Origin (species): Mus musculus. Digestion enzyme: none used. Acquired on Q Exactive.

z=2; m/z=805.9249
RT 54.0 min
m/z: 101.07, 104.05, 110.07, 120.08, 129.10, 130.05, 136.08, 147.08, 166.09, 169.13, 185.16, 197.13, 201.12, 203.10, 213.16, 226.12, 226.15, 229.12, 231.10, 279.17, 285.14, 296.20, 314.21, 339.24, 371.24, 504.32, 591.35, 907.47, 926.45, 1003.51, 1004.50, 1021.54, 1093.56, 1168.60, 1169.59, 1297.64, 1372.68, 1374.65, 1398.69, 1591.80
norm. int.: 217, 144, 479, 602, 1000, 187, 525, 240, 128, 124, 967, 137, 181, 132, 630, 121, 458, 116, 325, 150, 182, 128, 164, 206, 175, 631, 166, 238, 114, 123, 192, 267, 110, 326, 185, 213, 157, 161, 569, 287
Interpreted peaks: immonium Q 101.07, immonium F 120.08, y1 166.09, a2 185.16, internal VT 201.12, internal TE-CO 203.10, b2 213.16, internal PK 226.15, internal TE 231.10, y2 279.17, b3-H2O 296.20, b3 314.21, internal PKI 339.24, y4 504.32, y5 591.35, y9-NH3 1004.50, y9 1021.54, y10 1168.60, y11 1297.64, y12 1398.69
ID: LVTEFNSQTSPKIF (very high)
Modifications: none
Chemical formula: C74H115N17O23
Calculated mass: 1609.8352 Da
Mass error: +0.0 ppm
Matched intensity: 58%